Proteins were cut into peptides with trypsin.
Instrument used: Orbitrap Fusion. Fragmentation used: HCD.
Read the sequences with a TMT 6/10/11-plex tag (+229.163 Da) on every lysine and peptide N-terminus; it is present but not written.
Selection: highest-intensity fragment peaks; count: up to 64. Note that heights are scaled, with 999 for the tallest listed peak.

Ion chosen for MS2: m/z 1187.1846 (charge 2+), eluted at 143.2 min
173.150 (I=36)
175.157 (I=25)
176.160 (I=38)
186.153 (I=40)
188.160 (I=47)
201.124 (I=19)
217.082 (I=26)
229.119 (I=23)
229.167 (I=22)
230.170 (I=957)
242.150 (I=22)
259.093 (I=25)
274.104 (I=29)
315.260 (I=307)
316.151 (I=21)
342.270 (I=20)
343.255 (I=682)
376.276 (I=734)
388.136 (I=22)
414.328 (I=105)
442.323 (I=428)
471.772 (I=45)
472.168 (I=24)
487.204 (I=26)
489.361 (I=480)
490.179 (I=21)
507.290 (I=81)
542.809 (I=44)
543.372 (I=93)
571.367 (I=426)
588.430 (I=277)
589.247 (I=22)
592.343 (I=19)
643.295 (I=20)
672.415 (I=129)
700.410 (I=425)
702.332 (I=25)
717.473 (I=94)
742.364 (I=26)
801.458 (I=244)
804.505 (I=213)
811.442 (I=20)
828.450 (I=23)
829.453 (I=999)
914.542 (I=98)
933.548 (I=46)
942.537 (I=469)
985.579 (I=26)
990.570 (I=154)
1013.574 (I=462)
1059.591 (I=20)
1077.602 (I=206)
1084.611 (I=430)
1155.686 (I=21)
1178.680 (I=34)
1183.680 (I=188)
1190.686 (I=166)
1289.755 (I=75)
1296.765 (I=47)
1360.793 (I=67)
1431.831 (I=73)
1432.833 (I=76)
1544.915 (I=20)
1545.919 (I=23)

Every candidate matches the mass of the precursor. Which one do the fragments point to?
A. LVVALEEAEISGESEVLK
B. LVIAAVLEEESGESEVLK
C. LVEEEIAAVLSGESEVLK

C fits best. Matched b and y ion counts: 13 for A, 11 for B and 23 for C.

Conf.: 99%
Explained peaks:
int LS 201.124
int ES 217.082
int VE 229.119
tag ion 230.170
int AAV 242.150
int EE 259.093
int SGE 274.104
a1 315.260
int SEV 316.151
b1 343.255
y1 376.276
int EEE 388.136
a2 414.328
b2 442.323
int VEEE 487.204
y2 489.361
a3 543.372
b3 571.367
y3 588.430
a4 672.415
b4 700.410
y4 717.473
a5 801.458
y5 804.505
b5-H2O 811.442
b5 829.453
a6 914.542
y6 933.548
b6 942.537
a7 985.579
y7 990.570
b7 1013.574
y8-H2O 1059.591
y8 1077.602
b8 1084.611
a9 1155.686
precursor-NH3^2 1178.680
b9 1183.680
y9 1190.686
y10 1289.755
b10 1296.765
y11 1360.793
y12 1431.831
y12 M+1 1432.833
y13 1544.915
y13 M+1 1545.919